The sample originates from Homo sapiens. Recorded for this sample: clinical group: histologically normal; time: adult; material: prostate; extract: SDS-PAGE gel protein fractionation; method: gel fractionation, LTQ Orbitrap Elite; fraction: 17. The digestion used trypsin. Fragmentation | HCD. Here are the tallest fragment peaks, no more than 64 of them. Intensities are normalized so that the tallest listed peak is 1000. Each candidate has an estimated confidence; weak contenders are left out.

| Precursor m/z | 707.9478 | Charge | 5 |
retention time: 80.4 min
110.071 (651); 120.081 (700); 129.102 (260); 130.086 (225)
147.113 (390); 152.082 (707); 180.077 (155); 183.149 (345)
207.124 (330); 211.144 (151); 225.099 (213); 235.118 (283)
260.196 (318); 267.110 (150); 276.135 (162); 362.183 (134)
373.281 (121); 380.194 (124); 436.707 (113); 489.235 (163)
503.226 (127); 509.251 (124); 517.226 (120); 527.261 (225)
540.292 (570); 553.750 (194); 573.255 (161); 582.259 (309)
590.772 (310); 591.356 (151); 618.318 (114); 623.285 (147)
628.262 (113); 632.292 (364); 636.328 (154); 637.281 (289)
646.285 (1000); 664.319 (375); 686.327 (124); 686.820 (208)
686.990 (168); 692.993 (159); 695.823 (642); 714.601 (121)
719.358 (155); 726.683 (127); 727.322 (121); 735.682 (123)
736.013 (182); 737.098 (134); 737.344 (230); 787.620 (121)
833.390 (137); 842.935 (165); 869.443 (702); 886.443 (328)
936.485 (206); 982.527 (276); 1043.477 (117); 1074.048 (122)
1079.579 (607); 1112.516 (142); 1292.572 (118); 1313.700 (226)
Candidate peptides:
- [Acetyl]-HSLFHPEDTGQVFQVSHSFPHPLYDMSLLK	secure, 99%
Formula: C163H235N41O46S
Theoretical neutral mass: 3534.7031 Da
Share of listed intensity explained: 78%
Protein: Prostate-specific antigen (KLK3, P07288)
Measured neutral mass: 3534.703 Da
Order taken from the database: P6-D8, F13-Q14, H17-F19, P20-H21, Y24-D25, M26-S27
Fragment assignments:
mz,ion
147.11,y1
260.20,y2
373.28,y3
591.36,y5
869.44,y7
982.53,y8
1079.58,y9
540.29,y9++
1313.70,y11
842.94,y14++
886.44,y15++
180.08,b1
267.11,b2
380.19,b3
527.26,b4
664.32,b5
503.23,b8++
553.75,b9++
582.26,b10++
646.29,b11++
695.82,b12++
833.39,b14++
129.10,y1-H2O
130.09,y1-NH3
362.18,b3-H2O
509.25,b4-H2O
436.71,b7-H2O++
573.26,b10-H2O++
637.28,b11-H2O++
686.82,b12-H2O++
152.08,a1
636.33,a5
183.15,int. PL-CO
207.12,int. HP-CO
211.14,int. PL
225.10,int. SH
235.12,int. HP
276.14,int. FQ
489.24,int. PLYD
110.07,Imm-H
120.08,Imm-F